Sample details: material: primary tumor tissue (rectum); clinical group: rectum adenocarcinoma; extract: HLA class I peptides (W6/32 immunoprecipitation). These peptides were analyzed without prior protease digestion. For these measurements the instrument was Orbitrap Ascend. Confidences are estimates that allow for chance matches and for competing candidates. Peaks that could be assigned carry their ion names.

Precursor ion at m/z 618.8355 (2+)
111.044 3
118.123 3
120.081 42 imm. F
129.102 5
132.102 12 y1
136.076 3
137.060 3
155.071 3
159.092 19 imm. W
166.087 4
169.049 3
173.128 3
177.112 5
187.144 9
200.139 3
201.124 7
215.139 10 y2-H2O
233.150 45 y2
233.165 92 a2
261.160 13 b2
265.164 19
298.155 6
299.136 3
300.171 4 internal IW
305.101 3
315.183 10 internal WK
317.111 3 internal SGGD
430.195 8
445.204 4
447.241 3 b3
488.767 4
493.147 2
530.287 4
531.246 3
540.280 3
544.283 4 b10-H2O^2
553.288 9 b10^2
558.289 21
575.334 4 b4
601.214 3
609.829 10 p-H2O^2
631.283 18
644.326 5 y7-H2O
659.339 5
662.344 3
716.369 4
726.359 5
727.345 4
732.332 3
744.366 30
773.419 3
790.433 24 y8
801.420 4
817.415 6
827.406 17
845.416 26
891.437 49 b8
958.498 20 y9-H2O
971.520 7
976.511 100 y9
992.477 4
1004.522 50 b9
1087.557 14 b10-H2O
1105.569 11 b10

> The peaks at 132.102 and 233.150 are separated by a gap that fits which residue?
Measured gap 101.048 versus residue mass 101.048: a match to threonine (T).

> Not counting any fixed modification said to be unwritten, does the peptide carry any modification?
No, none to report.

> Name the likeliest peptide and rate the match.
FIWKSGGDLTL, firm

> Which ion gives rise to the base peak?
m/z 976.511 is identified as y9, representing the last 9 residues (WKSGGDLTL), charge 1+.

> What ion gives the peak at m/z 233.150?
The ion at m/z 233.150 is y2, corresponding to the last 2 residues (TL), charge 1+.